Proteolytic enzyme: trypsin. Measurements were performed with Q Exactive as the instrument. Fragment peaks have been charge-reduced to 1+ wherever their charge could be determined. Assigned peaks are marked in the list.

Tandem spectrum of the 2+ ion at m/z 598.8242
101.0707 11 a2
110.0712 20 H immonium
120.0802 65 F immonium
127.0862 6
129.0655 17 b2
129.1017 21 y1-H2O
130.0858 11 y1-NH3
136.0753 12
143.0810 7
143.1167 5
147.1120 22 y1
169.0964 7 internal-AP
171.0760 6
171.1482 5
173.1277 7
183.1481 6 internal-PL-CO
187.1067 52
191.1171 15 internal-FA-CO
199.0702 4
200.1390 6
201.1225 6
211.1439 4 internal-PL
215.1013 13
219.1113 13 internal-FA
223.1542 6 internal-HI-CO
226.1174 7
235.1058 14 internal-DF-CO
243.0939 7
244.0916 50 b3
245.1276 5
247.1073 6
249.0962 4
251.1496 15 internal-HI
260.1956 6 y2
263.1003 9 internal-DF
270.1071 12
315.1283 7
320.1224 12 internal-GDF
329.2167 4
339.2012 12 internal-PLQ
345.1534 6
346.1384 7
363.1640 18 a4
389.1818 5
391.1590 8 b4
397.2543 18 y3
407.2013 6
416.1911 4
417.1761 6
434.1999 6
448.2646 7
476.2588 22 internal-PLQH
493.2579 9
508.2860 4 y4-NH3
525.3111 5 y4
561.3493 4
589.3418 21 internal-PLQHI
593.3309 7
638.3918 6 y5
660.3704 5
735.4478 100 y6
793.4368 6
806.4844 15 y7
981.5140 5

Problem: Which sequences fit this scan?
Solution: AGDFAPLQHIK - confident, 99%

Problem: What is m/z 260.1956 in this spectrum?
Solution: That peak, m/z 260.1956, is y2: the last 2 residues (IK), charge 1+.

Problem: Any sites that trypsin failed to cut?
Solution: No missed sites.

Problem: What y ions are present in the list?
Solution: y1, y2, y3, y4, y5, y6 and y7.

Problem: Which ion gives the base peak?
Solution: The peak at m/z 735.4478 is y6: the last 6 residues (PLQHIK), charge 1+.